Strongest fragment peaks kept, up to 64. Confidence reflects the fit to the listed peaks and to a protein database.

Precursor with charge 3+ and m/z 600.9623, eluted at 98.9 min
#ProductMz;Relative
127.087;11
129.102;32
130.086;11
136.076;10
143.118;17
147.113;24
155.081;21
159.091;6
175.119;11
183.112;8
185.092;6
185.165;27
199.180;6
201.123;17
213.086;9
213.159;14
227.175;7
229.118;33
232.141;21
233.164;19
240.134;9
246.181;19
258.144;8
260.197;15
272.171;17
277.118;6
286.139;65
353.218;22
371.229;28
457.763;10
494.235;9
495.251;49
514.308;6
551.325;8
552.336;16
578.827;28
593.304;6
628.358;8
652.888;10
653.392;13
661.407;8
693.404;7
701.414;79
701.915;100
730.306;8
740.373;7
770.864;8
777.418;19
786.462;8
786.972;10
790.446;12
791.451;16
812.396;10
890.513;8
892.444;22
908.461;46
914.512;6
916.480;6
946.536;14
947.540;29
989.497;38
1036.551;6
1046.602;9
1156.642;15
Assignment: IFDNM(ox)QKPAFVFDGR
Conf.: fairly confident
Other possibilities: none
Monoisotopic mass: 1799.8665 Da
Intensity explained: 11%
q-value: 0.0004
Precursor neutral mass: 1799.865 Da
Residues the ladder does not order: I1-F2, D3-Q6, P8-A9, F12-D13
Assigned peaks: 175.119 y1+, 232.141 y2+, 233.164 a2+, 494.235 y4+, 593.304 y5+, 740.373 y6+, 770.864 y13++, 908.461 y8+, 1036.551 y9+

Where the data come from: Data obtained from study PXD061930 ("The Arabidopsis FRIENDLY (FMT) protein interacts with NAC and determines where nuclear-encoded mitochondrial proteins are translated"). Origin (species): Arabidopsis thaliana. Sample conditions: material: seedlings; time: 8 days growth, 6 h biotin labelling; medium: liquid medium; extract: streptavidin-purified biotinylated proteins, on-bead trypsin digest. Proteolysis was carried out with trypsin. The mass spectrometer used for acquisition was Q Exactive Plus.